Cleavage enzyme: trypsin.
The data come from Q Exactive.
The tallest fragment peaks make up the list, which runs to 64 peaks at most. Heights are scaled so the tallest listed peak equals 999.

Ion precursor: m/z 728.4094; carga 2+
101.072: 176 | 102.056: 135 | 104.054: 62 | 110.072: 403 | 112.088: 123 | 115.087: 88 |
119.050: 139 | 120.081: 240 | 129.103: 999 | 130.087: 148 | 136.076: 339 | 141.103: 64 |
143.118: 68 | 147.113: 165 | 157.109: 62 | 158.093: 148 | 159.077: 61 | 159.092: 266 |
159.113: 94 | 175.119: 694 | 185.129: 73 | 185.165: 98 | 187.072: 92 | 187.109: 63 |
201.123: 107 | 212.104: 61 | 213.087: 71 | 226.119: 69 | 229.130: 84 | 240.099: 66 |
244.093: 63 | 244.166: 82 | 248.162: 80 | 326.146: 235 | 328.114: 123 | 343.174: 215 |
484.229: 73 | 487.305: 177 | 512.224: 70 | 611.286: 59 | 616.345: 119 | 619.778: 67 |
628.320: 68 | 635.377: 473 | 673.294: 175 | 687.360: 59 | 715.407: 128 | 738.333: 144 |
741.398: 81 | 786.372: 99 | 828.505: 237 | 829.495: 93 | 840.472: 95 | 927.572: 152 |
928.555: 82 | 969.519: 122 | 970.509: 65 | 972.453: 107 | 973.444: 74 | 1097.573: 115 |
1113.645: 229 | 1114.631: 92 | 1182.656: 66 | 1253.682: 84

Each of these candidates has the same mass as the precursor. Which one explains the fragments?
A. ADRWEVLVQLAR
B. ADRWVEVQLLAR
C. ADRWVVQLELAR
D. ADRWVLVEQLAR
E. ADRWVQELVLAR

D = ADRWVLVEQLAR. The matched b and y ions number 9 for A, 9 for B, 9 for C, 15 for D and 9 for E.

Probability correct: 99%
Ions assigned: 175.119 y1; 635.377 y10^2+; 159.092 imm(W); 828.505 y7; 326.146 b3-NH3; 1113.645 y9; 343.174 b3; 487.305 y4; 101.072 imm(Q); 927.572 y8; 158.093 y1-NH3; 102.056 imm(E); 715.407 y6; 112.088 imm(R-NH3); 969.519 b8; 616.345 y5; 1097.573 b9; 840.472 b7; 187.072 b2; 229.130 y2-NH3; 741.398 b6; 185.129 internal LA; 512.224 b4-NH3; 628.320 b5; 157.109 y1-H2O; 159.077 a2; 611.286 b5-NH3
Looks chimeric with: TREGNDLWHEMQESKVIDPDDYTK [z=4] - 147.113 y1; 248.162 y2; 673.294 b6; 738.333 y6; 786.372 b7; 972.453 b8